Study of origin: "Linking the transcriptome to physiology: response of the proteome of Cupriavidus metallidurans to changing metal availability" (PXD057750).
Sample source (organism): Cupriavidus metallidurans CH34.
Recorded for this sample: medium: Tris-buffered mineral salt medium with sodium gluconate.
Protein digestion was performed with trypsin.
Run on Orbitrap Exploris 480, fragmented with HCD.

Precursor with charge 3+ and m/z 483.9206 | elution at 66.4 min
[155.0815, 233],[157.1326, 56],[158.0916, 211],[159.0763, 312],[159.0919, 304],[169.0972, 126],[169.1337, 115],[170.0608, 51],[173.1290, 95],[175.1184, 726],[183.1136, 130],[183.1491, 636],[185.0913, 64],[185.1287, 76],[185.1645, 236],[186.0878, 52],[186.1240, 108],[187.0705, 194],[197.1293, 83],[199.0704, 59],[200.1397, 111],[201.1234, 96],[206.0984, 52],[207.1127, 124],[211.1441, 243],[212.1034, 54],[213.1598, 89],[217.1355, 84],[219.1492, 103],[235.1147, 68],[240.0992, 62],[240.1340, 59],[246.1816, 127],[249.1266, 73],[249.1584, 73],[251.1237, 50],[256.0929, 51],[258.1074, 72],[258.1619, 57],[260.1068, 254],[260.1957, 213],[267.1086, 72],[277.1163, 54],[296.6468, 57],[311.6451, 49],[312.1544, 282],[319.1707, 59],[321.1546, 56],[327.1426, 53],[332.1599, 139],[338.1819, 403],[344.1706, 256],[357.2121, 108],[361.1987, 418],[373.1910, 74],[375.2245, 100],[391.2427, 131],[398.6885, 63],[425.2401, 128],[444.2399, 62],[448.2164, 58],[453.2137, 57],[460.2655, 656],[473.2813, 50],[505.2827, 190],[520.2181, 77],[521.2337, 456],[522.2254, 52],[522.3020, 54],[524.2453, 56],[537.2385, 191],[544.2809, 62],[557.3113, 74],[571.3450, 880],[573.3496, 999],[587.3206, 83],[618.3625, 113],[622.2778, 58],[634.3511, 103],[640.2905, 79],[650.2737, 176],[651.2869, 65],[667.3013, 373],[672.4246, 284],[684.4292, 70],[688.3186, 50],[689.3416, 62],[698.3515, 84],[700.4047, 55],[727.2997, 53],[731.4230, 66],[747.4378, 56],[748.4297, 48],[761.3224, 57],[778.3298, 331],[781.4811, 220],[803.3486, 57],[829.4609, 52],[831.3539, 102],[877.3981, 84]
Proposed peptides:
1. K[Carbamidomethyl]YGDEQVLVWR | more likely than not
2. [Carbamidomethyl]-KYGDEQVLVWR | less likely
These differ only in where the modification sits.
Protein's organism: Cupriavidus metallidurans
Marked peaks under the best match:
158.0916  y1-NH3+
159.0919  immonium W
175.1184  y1+
332.1599  b2-NH3+
344.1706  y2-NH3+
361.1987  y2+
460.2655  y3+
521.2337  b4+
573.3496  y4+
622.2778  a5+
650.2737  b5+
672.4246  y5+
761.3224  b6-NH3+
778.3298  b6+
877.3981  b7+